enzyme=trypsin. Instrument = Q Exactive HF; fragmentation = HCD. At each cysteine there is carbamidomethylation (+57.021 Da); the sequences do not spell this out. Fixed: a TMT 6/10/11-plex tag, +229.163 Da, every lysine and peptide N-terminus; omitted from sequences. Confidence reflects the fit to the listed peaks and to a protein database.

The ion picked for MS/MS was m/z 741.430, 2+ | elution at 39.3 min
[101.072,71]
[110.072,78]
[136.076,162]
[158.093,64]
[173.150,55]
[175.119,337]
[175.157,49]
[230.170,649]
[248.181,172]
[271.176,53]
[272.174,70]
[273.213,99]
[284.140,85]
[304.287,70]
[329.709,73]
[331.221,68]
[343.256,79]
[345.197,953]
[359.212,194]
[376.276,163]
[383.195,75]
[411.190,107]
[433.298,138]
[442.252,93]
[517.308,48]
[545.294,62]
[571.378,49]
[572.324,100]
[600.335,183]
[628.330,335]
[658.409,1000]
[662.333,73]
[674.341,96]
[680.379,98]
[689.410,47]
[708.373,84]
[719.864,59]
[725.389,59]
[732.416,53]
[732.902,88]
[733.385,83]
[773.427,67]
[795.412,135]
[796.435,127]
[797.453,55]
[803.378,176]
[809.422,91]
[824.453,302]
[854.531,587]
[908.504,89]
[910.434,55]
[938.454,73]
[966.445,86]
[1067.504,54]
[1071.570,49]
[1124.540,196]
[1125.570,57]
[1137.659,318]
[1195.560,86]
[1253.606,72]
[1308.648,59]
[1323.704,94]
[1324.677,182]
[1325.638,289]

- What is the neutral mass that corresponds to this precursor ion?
  1480.845 Da [(m/z − 1.00728) × 2].

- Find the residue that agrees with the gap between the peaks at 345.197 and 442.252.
  The residue mass of proline (P) is 97.053, which matches the gap of 97.055.

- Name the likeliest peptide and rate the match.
  DPWPVPQGK 99%

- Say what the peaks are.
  [(658.409, "y4"), (345.197, "b1"), (230.170, "cleaved tag"), (854.531, "y6"), (628.330, "b3"), (1137.659, "y8"), (824.453, "b5"), (600.335, "a3"), (376.276, "y1"), (433.298, "y2"), (442.252, "b2"), (284.140, "internal PW"), (329.709, "y4 2+"), (101.072, "immonium Q"), (725.389, "b4")]

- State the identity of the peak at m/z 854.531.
  Ion y6 is the peak at m/z 854.531: the last 6 residues (PVPQGK), charge 1+.